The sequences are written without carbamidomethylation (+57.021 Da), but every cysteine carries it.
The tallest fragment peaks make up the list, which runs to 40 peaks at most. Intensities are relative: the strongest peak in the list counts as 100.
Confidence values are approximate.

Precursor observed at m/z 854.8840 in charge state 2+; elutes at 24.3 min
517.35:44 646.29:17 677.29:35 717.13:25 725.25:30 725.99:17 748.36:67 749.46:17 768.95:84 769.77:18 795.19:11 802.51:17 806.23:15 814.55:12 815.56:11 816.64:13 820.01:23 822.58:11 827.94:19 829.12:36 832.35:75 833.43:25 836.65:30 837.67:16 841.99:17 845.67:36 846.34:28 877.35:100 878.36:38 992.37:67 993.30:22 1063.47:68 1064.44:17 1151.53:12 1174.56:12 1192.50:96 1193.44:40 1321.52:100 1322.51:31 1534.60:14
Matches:
- TASKEEADEACGWVR, 0.99
Modified residues: only the fixed ones
Elemental formula: C70H109N21O27S
Calculated monoisotopic mass: 1707.7522 Da
Precursor mass error: +0.7 ppm
Intensity explained: 76%
Bonds covered: 11 of 14
Measured neutral mass: 1707.753 Da
Identified fragments:
  517.35 y4+
  646.29 b6+
  677.29 y5+
  725.25 y12++
  748.36 y6+
  749.46 y6+ M+1
  768.95 y13++
  832.35 b8+
  833.43 b8+ M+1
  845.67 precursor-H2O++
  877.35 y7+
  878.36 y7+ M+1
  992.37 y8+
  993.30 y8+ M+1
  1063.47 y9+
  1064.44 y9+ M+1
  1174.56 b11-H2O+ or y10-H2O+
  1192.50 y10+
  1193.44 y10+ M+1
  1321.52 y11+
  1322.51 y11+ M+1
  1534.60 b14+

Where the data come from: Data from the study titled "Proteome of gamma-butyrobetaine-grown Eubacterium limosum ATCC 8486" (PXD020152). Source organism: Eubacterium limosum. The sample: strain: ATCC 8486; genome: CP019962.1; material: cells; treatment: gamma-butyrobetaine as growth substrate; dose: 50 mM; medium: defined anaerobic low salt medium. For digestion, trypsin was used. The experiment used Orbitrap Fusion as its mass spectrometer. Fragments were measured at unit resolution, so match them within 0.5 m/z.